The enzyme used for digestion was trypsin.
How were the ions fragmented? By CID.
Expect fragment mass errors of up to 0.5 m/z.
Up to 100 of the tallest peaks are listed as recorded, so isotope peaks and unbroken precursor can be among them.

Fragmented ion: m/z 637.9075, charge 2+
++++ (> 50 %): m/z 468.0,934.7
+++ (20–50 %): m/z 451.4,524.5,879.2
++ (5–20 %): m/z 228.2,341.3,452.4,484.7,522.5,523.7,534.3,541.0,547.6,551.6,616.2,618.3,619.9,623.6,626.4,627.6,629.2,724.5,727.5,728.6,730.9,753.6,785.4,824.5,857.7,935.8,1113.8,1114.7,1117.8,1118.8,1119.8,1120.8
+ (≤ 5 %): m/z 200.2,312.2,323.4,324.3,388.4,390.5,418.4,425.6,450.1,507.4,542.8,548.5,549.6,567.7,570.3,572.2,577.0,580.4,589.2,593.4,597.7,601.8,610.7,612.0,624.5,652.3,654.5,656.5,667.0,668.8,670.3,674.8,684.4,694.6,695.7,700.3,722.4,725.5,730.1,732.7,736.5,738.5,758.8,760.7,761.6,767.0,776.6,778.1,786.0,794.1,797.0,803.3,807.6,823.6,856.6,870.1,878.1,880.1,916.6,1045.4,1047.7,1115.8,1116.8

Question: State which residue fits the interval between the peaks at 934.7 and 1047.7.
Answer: The step is 113.0; leucine or isoleucine (L/I) has residue mass 113.1 and matches it.

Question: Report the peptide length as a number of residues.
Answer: Its length is 9 residues.

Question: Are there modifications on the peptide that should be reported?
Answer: Yes. Modification entry: a TMTpro tag on K9.

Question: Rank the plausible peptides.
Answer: NILPITTAK(+304.21)
Probability correct: 0.99

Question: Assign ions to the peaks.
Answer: 451.4 = y1, 522.5 = y2, 623.6 = y3, 724.5 = y4, 934.7 = y6, 468.0 = y6 2+, 1047.7 = y7, 524.5 = y7 2+, 228.2 = b2, 341.3 = b3, 753.6 = b7, 824.5 = b8, 323.4 = b3-H2O, 736.5 = b7-NH3, 807.6 = b8-NH3, 200.2 = a2, 629.2 = precursor-H2O 2+, 452.4 = y1 isotope, 935.8 = y6 isotope

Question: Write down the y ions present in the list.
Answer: y1, y2, y3, y4, y6 and y7.

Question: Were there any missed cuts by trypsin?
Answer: Zero missed sites.

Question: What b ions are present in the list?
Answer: b2, b3, b7 and b8.